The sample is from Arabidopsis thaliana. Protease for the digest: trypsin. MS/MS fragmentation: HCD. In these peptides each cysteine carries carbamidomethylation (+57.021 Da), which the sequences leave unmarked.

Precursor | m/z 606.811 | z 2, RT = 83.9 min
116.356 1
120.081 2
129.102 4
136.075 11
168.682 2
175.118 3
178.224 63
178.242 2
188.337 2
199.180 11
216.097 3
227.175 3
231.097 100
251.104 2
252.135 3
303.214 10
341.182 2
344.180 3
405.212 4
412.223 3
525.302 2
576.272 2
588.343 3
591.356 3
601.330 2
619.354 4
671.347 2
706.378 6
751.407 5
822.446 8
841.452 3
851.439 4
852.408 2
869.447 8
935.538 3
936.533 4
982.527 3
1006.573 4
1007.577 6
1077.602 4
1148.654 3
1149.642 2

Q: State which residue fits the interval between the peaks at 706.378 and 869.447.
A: The interval measures 163.069 and matches tyrosine (Y), residue mass 163.063.

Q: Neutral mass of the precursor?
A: Applying (m/z − 1.00728) × 2 yields 1211.607 Da.

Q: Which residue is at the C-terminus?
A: Aspartate, D.

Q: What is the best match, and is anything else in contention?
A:
1. KFETLSYLPD [confident]

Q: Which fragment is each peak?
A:
ion	m/z
y2	231.097
Y immonium	136.075
b7	869.447
b6	706.378
b7-H2O	851.439
b3	405.212
b5	619.354
b8	982.527
y3	344.180
a7	841.452
b5-H2O	601.330
int(SY)	251.104
b7-NH3	852.408
F immonium	120.081
y5-H2O	576.272

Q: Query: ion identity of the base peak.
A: m/z: 231.097 | Ion: y2 | Description: the last 2 residues (PD), charge 1+